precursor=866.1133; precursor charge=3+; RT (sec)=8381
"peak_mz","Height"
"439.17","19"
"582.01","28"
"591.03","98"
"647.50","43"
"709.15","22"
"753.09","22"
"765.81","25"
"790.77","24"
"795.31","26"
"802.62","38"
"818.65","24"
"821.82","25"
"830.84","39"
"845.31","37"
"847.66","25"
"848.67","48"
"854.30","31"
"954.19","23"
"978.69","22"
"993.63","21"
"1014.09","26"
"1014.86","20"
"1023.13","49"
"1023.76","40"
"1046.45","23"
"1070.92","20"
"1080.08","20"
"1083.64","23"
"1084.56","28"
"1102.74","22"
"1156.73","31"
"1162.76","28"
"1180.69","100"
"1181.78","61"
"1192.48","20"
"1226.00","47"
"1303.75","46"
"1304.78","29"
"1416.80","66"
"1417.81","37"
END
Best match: FYQLPQSEYFLPSQTNFIFVK, 90%
Molecular formula: C127H178N26O33
Calculated monoisotopic mass: 2595.3050 Da
Backbone bonds with an ion: 10 of 20
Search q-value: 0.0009
From protein: Histidinol-phosphate aminotransferase (hisC, A6QF32)
Location: 284-304
Species: Staphylococcus aureus
Measured neutral mass: 2595.318 Da
Stretches of unproven order: F1-Q3, P5-E8, S13-F17, F19-V20
Matched peaks: {"439.17": "b3", "582.01": "y10-H2O^2", "591.03": "y10^2", "647.50": "y11^2", "709.15": "b11^2", "802.62": "y13^2", "978.69": "y8-H2O", "993.63": "b8", "1014.09": "y17-H2O^2", "1023.13": "y17^2", "1046.45": "b17^2", "1083.64": "y9", "1102.74": "b18^2", "1156.73": "b9", "1162.76": "y10-H2O", "1180.69": "y10", "1181.78": "y10 iso1", "1226.00": "b20^2", "1303.75": "b10", "1304.78": "b10 iso1", "1416.80": "b11", "1417.81": "b11 iso1"}

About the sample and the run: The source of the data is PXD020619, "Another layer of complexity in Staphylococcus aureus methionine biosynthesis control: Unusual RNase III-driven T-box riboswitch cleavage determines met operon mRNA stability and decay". Sample source (organism): Staphylococcus aureus subsp. aureus str. Newman. Sample details: strain: Newman; material: cells; medium: chemically defined medium without methionine; treatment: methionine addition after methionine deprivation; dose: 10 mM methionine; time: 60 min after methionine addition; method: Orbitrap Elite, label-free. Proteolytic enzyme: trypsin. Fragmentation mode: CID. Low-resolution MS/MS; allow 0.5 m/z on fragment masses.